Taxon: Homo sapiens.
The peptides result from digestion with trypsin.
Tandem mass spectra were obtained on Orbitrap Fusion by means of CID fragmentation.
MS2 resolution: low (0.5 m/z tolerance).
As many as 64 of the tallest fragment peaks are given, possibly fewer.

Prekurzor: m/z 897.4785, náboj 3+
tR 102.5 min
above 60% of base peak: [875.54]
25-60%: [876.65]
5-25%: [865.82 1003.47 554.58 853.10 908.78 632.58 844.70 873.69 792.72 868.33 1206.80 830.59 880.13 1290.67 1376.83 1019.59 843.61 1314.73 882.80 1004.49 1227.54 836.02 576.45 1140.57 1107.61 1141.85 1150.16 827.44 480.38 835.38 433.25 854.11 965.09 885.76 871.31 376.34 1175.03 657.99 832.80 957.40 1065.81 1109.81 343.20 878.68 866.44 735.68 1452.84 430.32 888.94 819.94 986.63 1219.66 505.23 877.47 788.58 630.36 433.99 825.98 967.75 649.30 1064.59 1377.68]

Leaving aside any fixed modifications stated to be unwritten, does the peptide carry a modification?
Yes. Present: a TMT 6/10/11-plex tag on the N-terminus.

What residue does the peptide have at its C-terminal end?
It is arginine (R).

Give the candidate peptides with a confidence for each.
- (tmt)-IHQQELEVGISSHQPSFAALNR (prob. 99%)

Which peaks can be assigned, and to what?
875.54 is y_8, 1003.47 is y_9, 1140.57 is y_10, 1227.54 is y_11, 1314.73 is y_12, 657.99 is y_12^2+, 792.72 is y_15^2+, 343.20 is b_1, 480.38 is b_2, 1107.61 is b_7, 554.58 is b_7^2+, 1206.80 is b_8, 632.58 is b_9^2+, 1376.83 is b_10, 844.70 is b_13^2+, 908.78 is b_14^2+, 957.40 is b_15^2+, 1109.81 is b_18^2+, 986.63 is y_9-NH3, 433.25 is b_5^2+ or y_12-H2O^3+, 876.65 is y_8 isotope, 1004.49 is y_9 isotope, 1377.68 is b_10 isotope

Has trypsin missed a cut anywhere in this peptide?
It has none.

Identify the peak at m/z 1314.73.
The annotation at m/z 1314.73 is y_12, which stands for the last 12 residues (SSHQPSFAALNR), charge 1+.

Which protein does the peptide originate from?
Utrophin (UTRN, P46939), residues 2016 to 2037.